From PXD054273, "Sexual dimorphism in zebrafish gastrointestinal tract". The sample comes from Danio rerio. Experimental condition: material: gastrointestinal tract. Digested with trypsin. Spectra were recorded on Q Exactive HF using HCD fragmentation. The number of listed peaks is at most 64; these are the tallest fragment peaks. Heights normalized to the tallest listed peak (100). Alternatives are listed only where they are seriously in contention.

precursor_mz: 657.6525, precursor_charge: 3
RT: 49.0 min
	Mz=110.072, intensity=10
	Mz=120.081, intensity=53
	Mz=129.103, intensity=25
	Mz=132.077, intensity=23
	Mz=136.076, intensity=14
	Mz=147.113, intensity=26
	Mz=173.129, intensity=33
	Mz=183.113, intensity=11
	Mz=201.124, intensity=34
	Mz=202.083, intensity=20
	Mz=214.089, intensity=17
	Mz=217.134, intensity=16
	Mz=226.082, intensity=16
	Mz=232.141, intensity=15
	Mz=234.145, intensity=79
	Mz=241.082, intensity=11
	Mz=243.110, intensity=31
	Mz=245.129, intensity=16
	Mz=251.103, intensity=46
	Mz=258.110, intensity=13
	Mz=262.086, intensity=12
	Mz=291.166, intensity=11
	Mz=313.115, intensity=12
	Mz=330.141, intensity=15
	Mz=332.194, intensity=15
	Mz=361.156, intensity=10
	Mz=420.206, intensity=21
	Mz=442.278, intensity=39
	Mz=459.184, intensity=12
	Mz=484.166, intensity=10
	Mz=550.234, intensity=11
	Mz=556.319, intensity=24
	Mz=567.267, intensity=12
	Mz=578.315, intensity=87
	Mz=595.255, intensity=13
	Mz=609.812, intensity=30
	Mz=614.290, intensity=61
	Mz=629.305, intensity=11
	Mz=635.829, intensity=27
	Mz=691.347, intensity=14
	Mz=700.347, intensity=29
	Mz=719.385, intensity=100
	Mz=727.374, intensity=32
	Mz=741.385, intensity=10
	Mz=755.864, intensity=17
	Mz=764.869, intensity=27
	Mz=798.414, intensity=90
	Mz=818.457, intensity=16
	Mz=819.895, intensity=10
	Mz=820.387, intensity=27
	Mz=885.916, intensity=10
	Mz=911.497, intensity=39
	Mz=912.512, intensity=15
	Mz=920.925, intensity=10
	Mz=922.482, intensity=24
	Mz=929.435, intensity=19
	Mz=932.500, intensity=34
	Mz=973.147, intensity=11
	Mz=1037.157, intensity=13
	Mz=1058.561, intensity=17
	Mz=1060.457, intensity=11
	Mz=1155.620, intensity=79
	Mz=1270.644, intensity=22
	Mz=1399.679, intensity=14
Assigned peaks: {"147.113": "y1 +K", "234.145": "y2 +S", "420.206": "y4 +AD", "614.290": "y5 +H(cam)", "727.374": "y6 +I", "798.414": "y7 +A", "911.497": "y8 +I", "1058.561": "y9 +F", "1155.620": "y10 +P", "578.315": "y10(2+)", "1270.644": "y11 +D", "635.829": "y11(2+)", "1399.679": "y12 +E", "700.347": "y12(2+)", "764.869": "y13(2+) +E", "885.916": "y15(2+) +NQ", "929.435": "y16(2+) +S", "201.124": "b2 +IS", "1060.457": "b9", "129.103": "y1-H2O", "691.347": "y12-H2O(2+)", "755.864": "y13-H2O(2+)", "819.895": "y14-H2O(2+)", "820.387": "y14-NH3(2+)", "920.925": "y16-NH3(2+)", "183.113": "b2-H2O", "173.129": "a2", "202.083": "internal SN", "217.134": "internal PF-CO", "243.110": "internal NQ", "245.129": "internal PF", "258.110": "internal QE", "330.141": "internal SNQ", "459.184": "internal SNQE", "110.072": "imm. H", "120.081": "imm. F"}
Likeliest peptide: ISNQEEDPFIAIH(cam)ADSK
How sure: 85%
Mods: carbamidomethylation on H13
Formula: C85H131N23O31
Calculated mass: 1969.9381 Da
Precursor error: -1.2 ppm
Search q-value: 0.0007
Protein match: Alpha-amylase (amy2a, Q6P5J0)
Protein positions: 495-511
Species: Danio rerio
Precursor neutral mass: 1969.936 Da
Residues the ladder does not order: N3-Q4, A14-D15